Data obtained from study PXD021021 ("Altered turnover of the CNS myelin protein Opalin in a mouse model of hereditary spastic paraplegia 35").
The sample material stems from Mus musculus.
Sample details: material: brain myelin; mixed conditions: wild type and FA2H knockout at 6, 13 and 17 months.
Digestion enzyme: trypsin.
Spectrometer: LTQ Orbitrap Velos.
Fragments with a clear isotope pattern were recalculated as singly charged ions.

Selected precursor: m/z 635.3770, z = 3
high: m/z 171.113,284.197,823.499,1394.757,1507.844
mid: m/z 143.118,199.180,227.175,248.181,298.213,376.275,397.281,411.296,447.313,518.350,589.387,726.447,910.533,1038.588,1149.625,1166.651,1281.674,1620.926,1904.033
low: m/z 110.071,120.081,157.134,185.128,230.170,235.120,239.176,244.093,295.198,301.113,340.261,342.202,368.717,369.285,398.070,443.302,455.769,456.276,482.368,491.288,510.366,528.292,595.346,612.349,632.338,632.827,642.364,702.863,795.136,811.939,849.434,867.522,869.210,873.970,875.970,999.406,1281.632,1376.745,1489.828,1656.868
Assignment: VALLLLDQGASPHAAAK[TMT6plex]
Estimated confidence: 0.99
Modified residues: a TMT 6/10/11-plex tag on K17
Formula: C83[13C]4H147N22[15N]O24
Intensity explained: 89%
Bond coverage: 15 of 16
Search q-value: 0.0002
Protein: Ankyrin-3 (Ank3, G5E8K5)
Position in protein: 596-612
Explained peaks: {"823.499": "y6", "284.197": "b3", "1394.757": "y12", "171.113": "b2", "1507.844": "y13", "1281.674": "y11", "589.387": "y4", "518.350": "y3", "397.281": "b4", "726.447": "y5", "227.175": "internal LL", "1038.588": "y9", "1149.625": "y10-NH3", "199.180": "internal LL-CO", "143.118": "a2", "298.213": "internal ALL", "1620.926": "y14", "447.313": "y2", "910.533": "y7", "376.275": "y1", "1166.651": "y10", "411.296": "internal ALLL", "369.285": "a4", "235.120": "internal PH", "455.769": "y7++", "340.261": "internal LLL", "632.827": "y11-NH3++", "632.338": "y11-H2O++", "110.071": "H immonium", "185.128": "internal AL", "1489.828": "y13-H2O", "1376.745": "y12-H2O", "510.366": "b5", "230.170": "tag ion", "301.113": "internal DQG", "482.368": "a5", "491.288": "y8++", "157.134": "internal AL-CO", "244.093": "internal DQ", "342.202": "internal LLD", "295.198": "y4++"}